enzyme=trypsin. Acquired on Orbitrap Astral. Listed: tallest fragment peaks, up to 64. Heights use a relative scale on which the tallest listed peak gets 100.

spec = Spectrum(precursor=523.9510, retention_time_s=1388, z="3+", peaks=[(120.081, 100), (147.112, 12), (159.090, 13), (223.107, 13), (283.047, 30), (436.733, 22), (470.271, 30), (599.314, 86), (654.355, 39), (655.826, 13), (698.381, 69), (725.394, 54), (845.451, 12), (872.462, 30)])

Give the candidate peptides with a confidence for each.
#1 RAELEVFAAEHGLK (0.99)

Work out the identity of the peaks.
| m/z | ion |
|---|---|
| 120.081 | immonium F |
| 147.112 | y1 |
| 436.733 | y8++ |
| 470.271 | b4 |
| 599.314 | b5 |
| 654.355 | y6 |
| 655.826 | b12++ |
| 698.381 | b6 |
| 725.394 | y7 |
| 845.451 | b7 |
| 872.462 | y8 |

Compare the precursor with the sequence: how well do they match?
The theoretical value, m/z 523.9510, yields a relative error of +0.1 ppm.

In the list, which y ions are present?
y1, y6, y7 and y8.

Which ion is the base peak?
m/z 120.081 is immonium F: the immonium ion of phenylalanine.

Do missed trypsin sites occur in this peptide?
1, after R1.